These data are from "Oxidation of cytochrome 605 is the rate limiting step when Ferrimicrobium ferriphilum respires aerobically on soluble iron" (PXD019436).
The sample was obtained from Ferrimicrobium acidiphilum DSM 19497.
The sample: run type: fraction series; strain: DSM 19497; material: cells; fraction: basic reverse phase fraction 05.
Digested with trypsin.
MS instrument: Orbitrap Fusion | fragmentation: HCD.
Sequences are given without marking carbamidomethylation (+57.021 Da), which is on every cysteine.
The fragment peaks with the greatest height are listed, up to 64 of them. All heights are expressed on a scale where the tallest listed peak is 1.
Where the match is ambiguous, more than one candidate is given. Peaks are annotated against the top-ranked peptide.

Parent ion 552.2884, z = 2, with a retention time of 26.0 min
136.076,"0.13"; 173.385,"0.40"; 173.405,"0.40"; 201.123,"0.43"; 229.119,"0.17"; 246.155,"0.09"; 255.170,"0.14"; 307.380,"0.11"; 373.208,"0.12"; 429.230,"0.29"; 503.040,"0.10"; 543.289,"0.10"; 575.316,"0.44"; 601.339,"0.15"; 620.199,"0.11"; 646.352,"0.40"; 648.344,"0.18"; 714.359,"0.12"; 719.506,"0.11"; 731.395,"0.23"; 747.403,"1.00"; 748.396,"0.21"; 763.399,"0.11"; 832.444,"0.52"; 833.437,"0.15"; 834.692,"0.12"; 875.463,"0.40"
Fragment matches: 246.155 = y2+ +AR | 575.316 = y5+ +SEL | 646.352 = y6+ +A | 747.403 = y7+ +T | 875.463 = y8+ +Q | 229.119 = b2+ +DL | 429.230 = y8-H2O++ | 201.123 = a2+ | 543.289 = prec-H2O++
Sequence: DLQTASELAR (confidence 0.99)
Mods: none | Chemical formula: C45H78N14O18 | Precursor error: +0.4 ppm | Matched intensity: 49% | Source protein: Cyclic di-GMP phosphodiesterase Gmr (gmr4, A0A0D8FUH0) | Organism: Ferrimicrobium acidiphilum | Order not fixed by the main ion series: D1-L2, S6-L8, A9-R10